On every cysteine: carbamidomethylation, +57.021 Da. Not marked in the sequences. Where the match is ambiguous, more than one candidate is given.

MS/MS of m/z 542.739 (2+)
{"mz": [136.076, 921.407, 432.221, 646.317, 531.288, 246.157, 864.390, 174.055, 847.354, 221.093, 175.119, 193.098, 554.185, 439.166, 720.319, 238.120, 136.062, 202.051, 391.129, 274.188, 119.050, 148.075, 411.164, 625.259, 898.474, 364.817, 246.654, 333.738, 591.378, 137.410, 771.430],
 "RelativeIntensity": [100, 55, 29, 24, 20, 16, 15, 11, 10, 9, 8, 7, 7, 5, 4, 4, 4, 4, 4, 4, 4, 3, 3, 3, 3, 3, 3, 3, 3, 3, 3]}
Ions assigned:
136.08	imm Y
921.41	y8
432.22	y4
646.32	y6
531.29	y5
246.16	y2
864.39	y7
847.35	y7-NH3
221.09	b2
175.12	y1
193.10	a2
554.19	b4
439.17	b3
391.13	int. GW[Dioxidation]D
411.16	a3
Peptide: YGW[Dioxidation]DVGEAR
P(correct): 90%
Elemental formula: C47H65N13O17
Calculated mass: 1083.4621 Da
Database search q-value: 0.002
Observed mass: 1083.463 Da

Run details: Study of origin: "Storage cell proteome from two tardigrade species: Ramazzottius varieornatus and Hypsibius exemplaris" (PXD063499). Organisms in this study: Ramazzottius varieornatus and Hypsibius exemplaris. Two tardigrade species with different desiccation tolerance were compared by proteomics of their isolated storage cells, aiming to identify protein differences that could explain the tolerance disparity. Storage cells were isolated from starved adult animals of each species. The sample: material: storage cells; treatment: starved 48 h. The sample was digested using trypsin. Fragmentation was carried out by HCD, with Orbitrap Exploris 480 as the instrument.